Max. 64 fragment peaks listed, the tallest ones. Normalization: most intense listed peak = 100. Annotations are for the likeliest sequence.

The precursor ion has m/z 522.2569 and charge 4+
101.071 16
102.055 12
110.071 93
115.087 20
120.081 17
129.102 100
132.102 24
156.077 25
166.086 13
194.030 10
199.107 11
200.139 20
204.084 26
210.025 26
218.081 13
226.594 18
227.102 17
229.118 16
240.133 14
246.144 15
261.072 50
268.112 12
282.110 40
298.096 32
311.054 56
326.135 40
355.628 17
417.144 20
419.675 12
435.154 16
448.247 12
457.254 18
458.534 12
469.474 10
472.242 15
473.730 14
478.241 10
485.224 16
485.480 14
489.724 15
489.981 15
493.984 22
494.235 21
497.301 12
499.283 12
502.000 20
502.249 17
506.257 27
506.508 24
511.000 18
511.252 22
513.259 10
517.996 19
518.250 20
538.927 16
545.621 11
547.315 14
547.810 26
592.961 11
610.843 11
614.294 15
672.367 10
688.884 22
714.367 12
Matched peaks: imm. H = 110.071, b_4(2+) = 282.110, b_2 = 298.096, precursor-CH4SO(4+) = 506.257, precursor-CH4SO(4+) 13C = 506.508, y_1 = 132.102, y_12(2+) = 688.884, precursor-NH3(4+) 13C = 518.250, b_3-H2O = 417.144, precursor-NH3(4+) = 517.996, b_5(2+) = 355.628, b_13(3+) = 538.927, imm. Q = 101.071, b_3 = 435.154, y_2-NH3 = 229.118, b_15(3+) = 614.294, y_4 = 472.242, y_2 = 246.144, b_3(2+) = 218.081, b_11(3+) = 458.534, imm. E = 102.055, y_10(2+) = 610.843
Putative peptide: HC[Carbamidomethyl]HQM[Oxidation]GVVHRDLKPENL, 99%
Modified residues: carbamidomethylation on C2 and oxidation on M5 | Formula: C87H140N30O26S2 | Mass error: -0.6 ppm | Bond coverage: 9 of 16 | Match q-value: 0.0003 | Observed mass: 2084.998 Da | Order not shown by the fragments: H1-C2, G6-V7, V8-D11, L12-K13, P14-E15

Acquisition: The sample was taken from Homo sapiens. Sample details: material: prefrontal cortex, sarkosyl-insoluble filament extract; clinical group: FTLD-TDP type C; extract: sarkosyl-insoluble, chymotrypsin digest; fraction: 3. The peptides come from proteins digested with chymotrypsin. The instrument in this experiment was Q Exactive Plus; ions were fragmented by HCD.